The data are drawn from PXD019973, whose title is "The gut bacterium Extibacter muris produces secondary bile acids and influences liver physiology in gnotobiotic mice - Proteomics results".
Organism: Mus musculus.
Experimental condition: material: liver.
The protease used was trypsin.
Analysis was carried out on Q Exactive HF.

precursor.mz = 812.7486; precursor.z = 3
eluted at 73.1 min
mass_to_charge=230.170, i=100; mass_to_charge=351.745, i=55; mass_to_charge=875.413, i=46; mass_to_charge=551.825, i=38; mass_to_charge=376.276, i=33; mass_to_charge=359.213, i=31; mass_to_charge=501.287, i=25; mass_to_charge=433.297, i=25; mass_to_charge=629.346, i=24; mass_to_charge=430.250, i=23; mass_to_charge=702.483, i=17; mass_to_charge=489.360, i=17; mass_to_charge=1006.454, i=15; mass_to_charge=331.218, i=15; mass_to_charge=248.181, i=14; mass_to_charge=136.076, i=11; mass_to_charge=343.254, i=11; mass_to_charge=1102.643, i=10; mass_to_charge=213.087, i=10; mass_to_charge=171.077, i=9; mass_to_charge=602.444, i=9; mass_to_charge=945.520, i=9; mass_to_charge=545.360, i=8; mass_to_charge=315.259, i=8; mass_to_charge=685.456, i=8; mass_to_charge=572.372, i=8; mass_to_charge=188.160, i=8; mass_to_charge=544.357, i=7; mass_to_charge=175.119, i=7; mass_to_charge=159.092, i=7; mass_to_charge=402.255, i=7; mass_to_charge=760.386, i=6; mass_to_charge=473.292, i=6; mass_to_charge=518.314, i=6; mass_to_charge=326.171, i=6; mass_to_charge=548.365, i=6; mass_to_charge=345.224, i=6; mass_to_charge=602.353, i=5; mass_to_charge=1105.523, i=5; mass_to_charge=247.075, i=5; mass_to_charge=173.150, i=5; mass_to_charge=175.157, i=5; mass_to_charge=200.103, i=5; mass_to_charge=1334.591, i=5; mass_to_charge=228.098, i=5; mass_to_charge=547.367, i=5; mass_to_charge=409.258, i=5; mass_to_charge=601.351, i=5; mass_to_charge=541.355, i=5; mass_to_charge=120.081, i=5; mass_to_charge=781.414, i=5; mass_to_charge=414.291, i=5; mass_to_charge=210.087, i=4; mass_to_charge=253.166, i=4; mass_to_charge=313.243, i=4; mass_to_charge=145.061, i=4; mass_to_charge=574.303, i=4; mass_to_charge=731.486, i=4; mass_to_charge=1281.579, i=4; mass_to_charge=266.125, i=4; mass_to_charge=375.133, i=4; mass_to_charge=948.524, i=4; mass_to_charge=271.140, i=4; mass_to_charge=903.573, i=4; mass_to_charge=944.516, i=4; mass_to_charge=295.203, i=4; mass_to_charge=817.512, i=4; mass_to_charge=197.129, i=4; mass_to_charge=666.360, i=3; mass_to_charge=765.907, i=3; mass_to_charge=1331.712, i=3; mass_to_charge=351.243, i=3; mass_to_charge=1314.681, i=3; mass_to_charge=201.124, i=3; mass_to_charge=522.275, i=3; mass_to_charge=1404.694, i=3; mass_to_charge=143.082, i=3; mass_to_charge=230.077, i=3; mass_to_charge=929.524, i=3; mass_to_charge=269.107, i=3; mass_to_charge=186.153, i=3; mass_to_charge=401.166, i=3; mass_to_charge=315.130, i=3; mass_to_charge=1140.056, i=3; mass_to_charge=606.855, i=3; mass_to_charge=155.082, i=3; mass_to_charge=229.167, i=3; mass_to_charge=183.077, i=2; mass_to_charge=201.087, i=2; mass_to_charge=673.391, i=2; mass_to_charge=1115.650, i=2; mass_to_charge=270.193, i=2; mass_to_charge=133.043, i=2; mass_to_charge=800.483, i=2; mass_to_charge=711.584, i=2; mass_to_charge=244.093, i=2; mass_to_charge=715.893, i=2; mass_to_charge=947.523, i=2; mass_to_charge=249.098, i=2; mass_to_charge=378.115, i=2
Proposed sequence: [TMT6plex]-EAAQMDMVNDGVEDLRGK[TMT6plex]
P(correct): 0.99
Close rivals: none
Mods: a TMT 6/10/11-plex tag on the N-terminus and a TMT 6/10/11-plex tag on K18; Formula: C95[13C]8H172N26[15N]2O35S2; Theoretical neutral mass: 2435.2190 Da; Explained intensity: 66%; Backbone bonds with an ion: 14 of 17; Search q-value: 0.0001; Protein match: Glutathione S-transferase P 1 (Gstp1, P19157); Residues: 86-103; Protein's organism: Mus musculus; Observed mass: 2435.224 Da
Ion assignments:
376.276 → y(1)
433.297 → y(2)
295.203 → y(3)^2
702.483 → y(4)
351.745 → y(4)^2
817.512 → y(5)
409.258 → y(5)^2
1102.643 → y(8)
551.825 → y(8)^2
1331.712 → y(10)
666.360 → y(10)^2
715.893 → y(11)^2
781.414 → y(12)^2
359.213 → b(1)
430.250 → b(2)
501.287 → b(3)
629.346 → b(4)
760.386 → b(5)
875.413 → b(6)
1006.454 → b(7)
1105.523 → b(8)
1334.591 → b(10)
572.372 → y(3)-NH3
685.456 → y(4)-NH3
800.483 → y(5)-NH3
929.524 → y(6)-NH3
1314.681 → y(10)-NH3
331.218 → a(1)
402.255 → a(2)
473.292 → a(3)
601.351 → a(4)
143.082 → int AA
200.103 → int AQ
230.077 → int ND
247.075 → int MD
270.193 → int LR
271.140 → int AAQ
375.133 → int QMD
378.115 → int MDM
401.166 → int DGVE
230.170 → intact tag